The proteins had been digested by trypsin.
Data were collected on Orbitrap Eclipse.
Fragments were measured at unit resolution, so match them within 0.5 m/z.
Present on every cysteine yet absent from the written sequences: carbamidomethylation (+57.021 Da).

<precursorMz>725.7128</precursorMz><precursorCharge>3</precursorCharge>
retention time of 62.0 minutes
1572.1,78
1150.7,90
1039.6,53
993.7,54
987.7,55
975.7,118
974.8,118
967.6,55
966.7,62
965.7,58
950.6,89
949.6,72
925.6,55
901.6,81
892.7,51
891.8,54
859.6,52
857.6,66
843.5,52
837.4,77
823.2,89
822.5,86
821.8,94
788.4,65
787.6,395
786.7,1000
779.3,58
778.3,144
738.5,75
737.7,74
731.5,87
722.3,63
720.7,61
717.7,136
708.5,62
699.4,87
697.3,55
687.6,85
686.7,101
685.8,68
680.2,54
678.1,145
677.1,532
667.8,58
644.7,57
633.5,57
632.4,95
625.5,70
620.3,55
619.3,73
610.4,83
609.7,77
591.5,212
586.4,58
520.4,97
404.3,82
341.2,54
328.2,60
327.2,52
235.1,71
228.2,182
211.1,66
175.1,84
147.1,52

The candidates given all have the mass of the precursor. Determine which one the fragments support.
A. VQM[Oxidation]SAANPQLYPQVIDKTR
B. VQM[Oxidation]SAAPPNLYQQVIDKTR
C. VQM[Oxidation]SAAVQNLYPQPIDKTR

VQM[Oxidation]SAAPPNLYQQVIDKTR, option B. For the b and y ions, the match counts are 12 for A, 15 for B and 10 for C.

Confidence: firm
Explained peaks:
y1+	175.1
b2-NH3+	211.1
b2+	228.2
y3+	404.3
y5+	632.4
y6+	731.5
y13++	786.7
y14++	821.8
y15++	857.6
y7+	859.6
b17++	950.6
y17++	974.8
y8+	987.7
y9+	1150.7